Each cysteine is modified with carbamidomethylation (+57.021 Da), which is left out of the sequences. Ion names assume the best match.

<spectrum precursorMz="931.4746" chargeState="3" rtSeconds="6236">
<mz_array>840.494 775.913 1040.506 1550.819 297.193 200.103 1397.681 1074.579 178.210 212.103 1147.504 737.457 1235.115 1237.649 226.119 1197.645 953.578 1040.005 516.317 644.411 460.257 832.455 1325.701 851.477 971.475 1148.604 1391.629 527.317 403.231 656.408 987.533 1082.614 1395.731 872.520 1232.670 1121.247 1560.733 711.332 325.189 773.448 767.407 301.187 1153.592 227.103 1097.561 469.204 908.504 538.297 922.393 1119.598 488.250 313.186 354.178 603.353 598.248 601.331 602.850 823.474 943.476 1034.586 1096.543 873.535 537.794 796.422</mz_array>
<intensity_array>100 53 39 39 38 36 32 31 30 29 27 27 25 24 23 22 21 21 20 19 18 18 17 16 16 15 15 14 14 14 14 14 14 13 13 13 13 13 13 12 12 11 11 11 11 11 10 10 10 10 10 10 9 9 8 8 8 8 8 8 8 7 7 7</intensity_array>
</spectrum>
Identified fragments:
403.231  y4
516.317  y5
644.411  y6
773.448  y7
872.520  y8
987.533  y9
1074.579  y10
537.794  y10++
1237.649  y11
1397.681  y12
1560.733  y13
971.475  y17++
1040.005  y18++
1096.543  y19++
212.103  b3
325.189  b4
488.250  b5
601.331  b6
851.477  b8
908.504  b9
1119.598  b11
1232.670  b12
1395.731  b13
297.193  a4
460.257  a5
1040.506  y18++ isotope
Top candidate: GPGLYLIHGPNLYCYSDVEKLNAAK
Conf.: confident, 99%
PTMs: only the fixed ones | Formula: C127H194N32O37S | Calculated monoisotopic mass: 2791.4003 Da | Precursor mass error: +0.6 ppm | Explained intensity: 39% | Bonds covered: 18 of 24 | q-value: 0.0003 | Precursor neutral mass: 2791.402 Da | Cleavage: one end was not made by the enzyme

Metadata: Sample origin: Macaca mulatta. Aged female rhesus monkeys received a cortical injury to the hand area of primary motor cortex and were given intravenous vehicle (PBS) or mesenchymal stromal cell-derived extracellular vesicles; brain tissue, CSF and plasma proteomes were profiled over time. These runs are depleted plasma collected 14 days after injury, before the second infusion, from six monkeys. Sample details: material: depleted plasma; health: cortical injury of primary motor cortex; time: 14 days after injury (before second infusion). Enzymatic digestion was performed using trypsin. The fragmentation method was HCD, and the measurements were made on Orbitrap Fusion Lumos.